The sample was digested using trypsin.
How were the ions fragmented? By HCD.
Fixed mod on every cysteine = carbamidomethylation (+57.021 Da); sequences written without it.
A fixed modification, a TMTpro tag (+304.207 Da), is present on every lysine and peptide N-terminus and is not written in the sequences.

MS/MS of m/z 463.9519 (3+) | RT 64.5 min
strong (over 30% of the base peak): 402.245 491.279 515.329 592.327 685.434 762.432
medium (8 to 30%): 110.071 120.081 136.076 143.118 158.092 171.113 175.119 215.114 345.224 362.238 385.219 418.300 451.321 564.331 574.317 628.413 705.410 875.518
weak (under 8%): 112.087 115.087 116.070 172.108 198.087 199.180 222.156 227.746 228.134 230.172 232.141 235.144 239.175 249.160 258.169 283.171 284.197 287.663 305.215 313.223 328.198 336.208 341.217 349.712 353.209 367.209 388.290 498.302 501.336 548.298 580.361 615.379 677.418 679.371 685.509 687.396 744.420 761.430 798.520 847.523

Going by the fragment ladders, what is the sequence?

Precursor m/z 463.9519, charge 3+, neutral mass 1388.834 Da.

From a start of water plus a proton (19.018), the y ions read from the C-terminal end:
y1 175.119: +156.101 = R
y2 232.141: +57.022 = G
y3 345.224: +113.083 = L/I
y4 402.245: +57.021 = G
y5 515.329: +113.084 = L/I
y6 628.413: +113.084 = L/I
y7 685.434: +57.021 = G
y8 798.520: +113.086 = L/I
Intact peptide (MH+) less the final y ion: 591.32 = a gap, perhaps T + W, after taking off the terminal +304.21

b-ion ladder, read starting at the N-terminus, from a single proton (1.007):
b1 362.238: +361.231 = G with the terminal +304.21
b2 491.279: +129.041 = E
b3 592.327: +101.048 = T
b4 705.410: +113.083 = L/I
b5 762.432: +57.022 = G
b6 875.518: +113.086 = L/I

The matching peptide is GETLGIIGLGR; 1388.831 Da is its calculated mass. The mass differences alone cannot distinguish L from I.

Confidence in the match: 99%
Ions assigned: 112.087 [immonium R-NH3], 143.118 [int. LG-CO], 158.092 [y1-NH3], 171.113 [int. LG], 175.119 [y1], 215.114 [y2-NH3], 228.134 [int. GLG], 232.141 [y2], 258.169 [y5^2], 284.197 [int. LGI], 305.215 [cleaved tag], 328.198 [y3-NH3], 341.217 [int. GIIG], 345.224 [y3], 362.238 [b1], 385.219 [y4-NH3], 402.245 [y4], 491.279 [b2], 498.302 [y5-NH3], 515.329 [y5], 564.331 [a3], 574.317 [b3-H2O], 592.327 [b3], 628.413 [y6], 677.418 [a4], 685.434 [y7], 687.396 [b4-H2O], 705.410 [b4], 744.420 [b5-H2O], 762.432 [b5], 798.520 [y8], 847.523 [a6], 875.518 [b6]